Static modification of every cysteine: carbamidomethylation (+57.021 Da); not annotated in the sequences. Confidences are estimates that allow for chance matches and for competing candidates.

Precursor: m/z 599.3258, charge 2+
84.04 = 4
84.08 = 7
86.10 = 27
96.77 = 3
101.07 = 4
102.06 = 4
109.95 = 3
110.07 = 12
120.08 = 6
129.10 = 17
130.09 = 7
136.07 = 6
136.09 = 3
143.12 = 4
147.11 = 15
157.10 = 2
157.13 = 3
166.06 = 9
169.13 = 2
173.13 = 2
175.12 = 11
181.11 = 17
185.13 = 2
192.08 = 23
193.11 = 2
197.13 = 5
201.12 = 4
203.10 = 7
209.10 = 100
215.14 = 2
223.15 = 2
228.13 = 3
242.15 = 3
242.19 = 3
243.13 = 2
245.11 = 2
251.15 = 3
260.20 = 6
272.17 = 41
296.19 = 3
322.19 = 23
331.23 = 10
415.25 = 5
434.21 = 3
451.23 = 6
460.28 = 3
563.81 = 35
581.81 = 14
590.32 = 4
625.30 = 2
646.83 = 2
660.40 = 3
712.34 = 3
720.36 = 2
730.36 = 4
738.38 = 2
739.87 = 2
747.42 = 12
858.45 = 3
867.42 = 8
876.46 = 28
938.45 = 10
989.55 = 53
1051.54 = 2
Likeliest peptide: AHLESSLEALK (secure, 99%)
Modified residues: none
Theoretical neutral mass: 1196.6401 Da
Mass error: -2.5 ppm
Cleavages seen: 9 of 10
Precursor neutral mass: 1196.637 Da
Labelled peaks: 147.11 = y1; 260.20 = y2; 331.23 = y3; 460.28 = y4; 747.42 = y7; 876.46 = y8; 989.55 = y9; 563.81 = y10 2+; 209.10 = b2; 322.19 = b3; 451.23 = b4; 625.30 = b6; 738.38 = b7; 867.42 = b8; 434.21 = b8 2+; 938.45 = b9; 1051.54 = b10; 129.10 = y1-H2O; 130.09 = y1-NH3; 242.19 = y2-H2O; 858.45 = y8-H2O; 720.36 = b7-H2O; 181.11 = a2; 590.32 = precursor-H2O 2+; 157.13 = int(AL-CO); 173.13 = int(SL-CO); 185.13 = int(AL); 201.12 = int(SL); 215.14 = int(LE-CO); 223.15 = int(HL-CO); 243.13 = int(LE); 251.15 = int(HL); 84.04 = immonium E-H2O; 84.08 = immonium K-NH3; 86.10 = immonium L/I; 102.06 = immonium E; 110.07 = immonium H

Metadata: The protease used was trypsin. The instrument in this experiment was Q Exactive; ions were fragmented by HCD.